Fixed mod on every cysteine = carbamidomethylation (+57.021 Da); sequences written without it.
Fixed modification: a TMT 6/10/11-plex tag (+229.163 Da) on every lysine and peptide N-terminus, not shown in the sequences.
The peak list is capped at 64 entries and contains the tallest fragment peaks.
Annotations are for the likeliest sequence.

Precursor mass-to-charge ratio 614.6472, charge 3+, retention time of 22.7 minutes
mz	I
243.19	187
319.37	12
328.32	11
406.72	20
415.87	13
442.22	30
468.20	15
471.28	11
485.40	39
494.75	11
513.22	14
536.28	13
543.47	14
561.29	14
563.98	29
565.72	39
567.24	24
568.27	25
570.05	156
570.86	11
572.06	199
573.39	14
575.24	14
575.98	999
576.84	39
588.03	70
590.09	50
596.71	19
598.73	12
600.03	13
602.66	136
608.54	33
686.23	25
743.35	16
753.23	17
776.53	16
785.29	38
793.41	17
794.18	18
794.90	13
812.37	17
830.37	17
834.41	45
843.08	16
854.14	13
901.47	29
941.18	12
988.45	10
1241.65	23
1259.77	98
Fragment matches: y4^2 (243.19); b7-H2O^2 (442.22); y4 (485.40); y5-H3PO4 (568.27); y11-H2O^2 or y11-NH3^2 (570.05); b14-H3PO4^2 (785.29); b14^2 (834.41); b7 (901.47); b11-H3PO4 (1259.77)
Proposed peptide: LETLGSASTST[+79.9663]PGRR - favoured, 80%; or LETLGSASTS[+79.9663]TPGRR - outside chance, 10%; or LETLGSAST[+79.9663]STPGRR - outside chance, 5%
Localization is not certain.
Taxon: Homo sapiens

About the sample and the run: Taxonomy: Homo sapiens. Experimental condition: strain: HEK293T; material: cells; extract: phosphopeptide enrichment (Fe-NTA); fraction: 6. Digested with trypsin. Acquisition: CID on Orbitrap Fusion Lumos. Fragment tolerance: 0.5 m/z.